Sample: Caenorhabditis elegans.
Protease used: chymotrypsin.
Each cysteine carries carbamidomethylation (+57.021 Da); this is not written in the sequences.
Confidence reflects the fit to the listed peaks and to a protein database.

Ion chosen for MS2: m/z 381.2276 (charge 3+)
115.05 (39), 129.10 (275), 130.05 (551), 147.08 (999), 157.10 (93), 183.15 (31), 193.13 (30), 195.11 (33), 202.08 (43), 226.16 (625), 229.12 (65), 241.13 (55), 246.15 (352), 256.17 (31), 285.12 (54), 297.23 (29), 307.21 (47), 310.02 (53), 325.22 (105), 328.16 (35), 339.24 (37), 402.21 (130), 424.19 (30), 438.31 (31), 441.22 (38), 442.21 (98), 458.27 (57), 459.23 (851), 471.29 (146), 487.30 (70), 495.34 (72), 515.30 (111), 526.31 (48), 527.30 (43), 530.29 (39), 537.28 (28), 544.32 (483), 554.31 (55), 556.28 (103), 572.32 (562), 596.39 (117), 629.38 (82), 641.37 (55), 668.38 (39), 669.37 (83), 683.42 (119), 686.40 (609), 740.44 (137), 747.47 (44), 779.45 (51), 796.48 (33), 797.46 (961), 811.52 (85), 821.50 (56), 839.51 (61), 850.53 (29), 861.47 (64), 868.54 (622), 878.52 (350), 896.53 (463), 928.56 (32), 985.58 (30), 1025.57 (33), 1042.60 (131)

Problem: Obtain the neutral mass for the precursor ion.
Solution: 1140.661 Da, obtained as 3 × (m/z − 1.00728).

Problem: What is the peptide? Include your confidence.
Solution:
1) VGGSTRIPKVQ [0.99]

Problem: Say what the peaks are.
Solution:
y1: 147.08
y2: 246.15
y4: 471.29
y8: 928.56
y9: 985.58
y10: 1042.60
b2: 157.10
b9: 896.53
y1-NH3: 130.05
y2-NH3: 229.12
y10-NH3: 1025.57
b9-H2O: 878.52
a2: 129.10
a9: 868.54
int. GGS: 202.08
int. PKV: 325.22
int. IPK: 339.24
int. GSTR: 402.21
int. IPKV: 438.31
int. STRI: 458.27
int. RIPK: 495.34

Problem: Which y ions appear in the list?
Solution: y1, y2, y4, y8, y9 and y10.